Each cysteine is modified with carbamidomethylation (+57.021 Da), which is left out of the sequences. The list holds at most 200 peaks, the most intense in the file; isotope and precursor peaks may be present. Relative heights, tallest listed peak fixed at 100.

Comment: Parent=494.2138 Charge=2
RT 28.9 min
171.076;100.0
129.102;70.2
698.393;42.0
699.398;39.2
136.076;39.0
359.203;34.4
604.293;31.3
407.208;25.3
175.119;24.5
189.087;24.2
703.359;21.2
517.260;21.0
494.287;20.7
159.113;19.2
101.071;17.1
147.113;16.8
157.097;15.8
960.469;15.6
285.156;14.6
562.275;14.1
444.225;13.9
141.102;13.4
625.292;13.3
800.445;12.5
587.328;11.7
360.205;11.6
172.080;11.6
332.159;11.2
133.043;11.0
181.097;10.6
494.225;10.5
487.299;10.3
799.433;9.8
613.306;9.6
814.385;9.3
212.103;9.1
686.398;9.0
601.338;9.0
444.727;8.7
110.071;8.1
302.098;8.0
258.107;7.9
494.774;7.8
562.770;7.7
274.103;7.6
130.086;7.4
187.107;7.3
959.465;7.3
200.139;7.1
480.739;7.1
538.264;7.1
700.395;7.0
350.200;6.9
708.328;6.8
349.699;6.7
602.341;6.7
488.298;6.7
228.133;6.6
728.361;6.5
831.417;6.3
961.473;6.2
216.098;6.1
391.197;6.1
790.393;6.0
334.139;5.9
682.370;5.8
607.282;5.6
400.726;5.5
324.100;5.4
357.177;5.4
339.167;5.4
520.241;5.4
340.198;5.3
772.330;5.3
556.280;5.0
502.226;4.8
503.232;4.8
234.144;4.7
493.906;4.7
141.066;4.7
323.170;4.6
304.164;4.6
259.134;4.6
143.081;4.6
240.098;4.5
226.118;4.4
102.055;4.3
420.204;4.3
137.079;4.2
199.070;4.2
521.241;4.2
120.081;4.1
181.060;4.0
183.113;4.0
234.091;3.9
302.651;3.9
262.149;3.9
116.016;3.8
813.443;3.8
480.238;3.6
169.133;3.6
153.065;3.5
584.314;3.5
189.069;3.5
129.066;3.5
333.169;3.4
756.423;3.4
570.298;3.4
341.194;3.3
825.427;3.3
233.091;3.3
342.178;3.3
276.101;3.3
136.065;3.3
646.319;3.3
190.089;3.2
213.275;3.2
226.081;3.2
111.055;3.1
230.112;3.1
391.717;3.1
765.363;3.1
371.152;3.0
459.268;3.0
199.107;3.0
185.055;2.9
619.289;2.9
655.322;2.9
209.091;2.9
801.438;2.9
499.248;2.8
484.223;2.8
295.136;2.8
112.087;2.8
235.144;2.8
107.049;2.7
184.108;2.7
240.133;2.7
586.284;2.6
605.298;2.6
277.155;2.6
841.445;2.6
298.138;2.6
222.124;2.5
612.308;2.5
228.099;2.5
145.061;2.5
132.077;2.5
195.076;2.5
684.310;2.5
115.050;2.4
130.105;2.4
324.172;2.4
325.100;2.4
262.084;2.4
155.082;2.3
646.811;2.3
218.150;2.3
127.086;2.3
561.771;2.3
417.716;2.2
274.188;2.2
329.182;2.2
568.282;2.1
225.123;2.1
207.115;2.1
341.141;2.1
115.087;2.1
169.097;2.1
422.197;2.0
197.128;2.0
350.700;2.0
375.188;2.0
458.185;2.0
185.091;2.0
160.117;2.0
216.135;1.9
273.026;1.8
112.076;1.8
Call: TNM(+15.99)SFSER
Reliability: 90%
Competing matches: none in contention
PTMs: oxidation on M3; Formula: C39H62N12O16S; Precursor error: +0.3 ppm; Matched intensity: 7%; Backbone bonds with an ion: 6 of 7; Source protein: Synaptopodin-2 (Synpo2, E9Q1U2); Position in protein: 1183-1190; Taxon: Mus musculus; Residues whose order the peaks leave open: T1-N2
What each peak is: 102.055 imm(E) | 112.087 imm(R-NH3) | 120.081 imm(F) | 175.119 y1 | 199.070 b2-NH3 | 216.098 b2 | 304.164 y2 | 391.197 y3 | 520.241 y4-H2O | 538.264 y4 | 607.282 y5-H2O | 625.292 y5 | 708.328 y6-CH4SO | 772.330 y6

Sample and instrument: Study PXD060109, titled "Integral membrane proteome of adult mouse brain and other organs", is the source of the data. Organism(s): Mus musculus. Sample conditions: genotype: wild type; material: bladder; extract: integral membrane fraction (carbonate-extracted); time: adult. The enzyme used for digestion was trypsin.